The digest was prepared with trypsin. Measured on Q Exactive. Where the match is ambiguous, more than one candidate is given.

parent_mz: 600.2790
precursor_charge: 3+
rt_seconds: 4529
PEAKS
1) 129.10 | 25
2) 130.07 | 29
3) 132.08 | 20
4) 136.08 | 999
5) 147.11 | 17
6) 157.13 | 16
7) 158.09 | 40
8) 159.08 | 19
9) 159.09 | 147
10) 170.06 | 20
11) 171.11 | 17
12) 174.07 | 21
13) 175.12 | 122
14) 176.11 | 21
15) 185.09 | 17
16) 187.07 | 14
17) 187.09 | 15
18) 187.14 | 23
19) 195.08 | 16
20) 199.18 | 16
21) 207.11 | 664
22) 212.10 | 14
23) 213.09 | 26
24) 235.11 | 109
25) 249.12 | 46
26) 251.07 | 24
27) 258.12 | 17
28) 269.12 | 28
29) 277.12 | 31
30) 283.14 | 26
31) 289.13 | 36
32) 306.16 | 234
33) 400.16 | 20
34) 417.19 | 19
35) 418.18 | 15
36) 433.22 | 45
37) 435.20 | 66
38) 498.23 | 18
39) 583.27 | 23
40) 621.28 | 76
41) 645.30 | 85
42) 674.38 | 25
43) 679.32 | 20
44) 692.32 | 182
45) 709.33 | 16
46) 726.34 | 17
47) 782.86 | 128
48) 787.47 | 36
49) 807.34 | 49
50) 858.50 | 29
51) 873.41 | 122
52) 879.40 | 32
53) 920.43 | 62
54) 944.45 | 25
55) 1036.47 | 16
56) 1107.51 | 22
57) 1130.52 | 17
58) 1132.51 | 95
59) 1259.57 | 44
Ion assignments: 175.12 (y1) | 306.16 (y2) | 435.20 (y3) | 621.28 (y4) | 692.32 (y5) | 807.34 (y6) | 920.43 (y7) | 1132.51 (y9) | 709.33 (y11^2+) | 782.86 (y12^2+) | 235.11 (b2) | 879.40 (b7) | 1107.51 (b9) | 158.09 (y1-17) | 289.13 (y2-17) | 417.19 (y3-18) | 418.18 (y3-17) | 207.11 (a2) | 159.08 (int(DA-28)) | 185.09 (int(PD-28)) | 187.07 (int(DA)) | 213.09 (int(PD)) | 249.12 (int(FE-28)) | 258.12 (int(AW)) | 277.12 (int(FE)) | 433.22 (int(FER)) | 498.23 (int(ERPD)) | 136.08 (Imm-Y) | 159.09 (Imm-W)
Peptide call: AYFERPDIDAWEMR
Probability correct: 99%
Matched intensity: 80%
Observed mass: 1797.815 Da
Order not fixed by the main ion series: A1-Y2, E4-R5, P6-D7